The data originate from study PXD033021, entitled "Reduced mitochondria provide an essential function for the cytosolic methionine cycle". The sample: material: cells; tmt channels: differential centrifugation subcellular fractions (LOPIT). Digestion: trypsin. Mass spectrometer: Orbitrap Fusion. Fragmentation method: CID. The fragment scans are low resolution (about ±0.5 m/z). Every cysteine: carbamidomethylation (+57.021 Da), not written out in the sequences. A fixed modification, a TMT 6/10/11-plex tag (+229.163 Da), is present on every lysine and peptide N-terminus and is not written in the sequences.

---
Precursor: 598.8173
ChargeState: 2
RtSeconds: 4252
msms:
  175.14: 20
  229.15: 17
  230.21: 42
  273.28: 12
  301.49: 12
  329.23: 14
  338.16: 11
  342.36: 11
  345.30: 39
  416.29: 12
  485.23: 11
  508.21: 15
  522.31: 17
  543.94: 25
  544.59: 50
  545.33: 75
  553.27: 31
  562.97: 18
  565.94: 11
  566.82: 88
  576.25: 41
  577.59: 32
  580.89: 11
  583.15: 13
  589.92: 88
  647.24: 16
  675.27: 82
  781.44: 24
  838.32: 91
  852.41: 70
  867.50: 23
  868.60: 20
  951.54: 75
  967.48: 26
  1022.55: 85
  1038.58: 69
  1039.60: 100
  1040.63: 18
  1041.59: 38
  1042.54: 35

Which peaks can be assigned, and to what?
y1 +R: 175.14
y4 +YLA: 522.31
y6 +CV: 781.44
y7 +A: 852.41
b1 +D: 345.30
b2 +A: 416.29
b3 +C: 576.25
b4 +V: 675.27
b5 +Y: 838.32
b6 +L: 951.54
b7 +A: 1022.55
y2-NH3: 229.15
p-H2O^2+: 589.92

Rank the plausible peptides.
1) DACVYLAR (prob. 99%)

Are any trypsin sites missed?
The peptide contains none.

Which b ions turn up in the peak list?
b1, b2, b3, b4, b5, b6 and b7.

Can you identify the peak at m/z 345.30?
Peak m/z 345.30 -> b1: the first residue (D), charge 1+.

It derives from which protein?
Ubiquitinyl hydrolase 1 (PAPYR_10523, A0ABQ8U5S1), residues 485 to 492.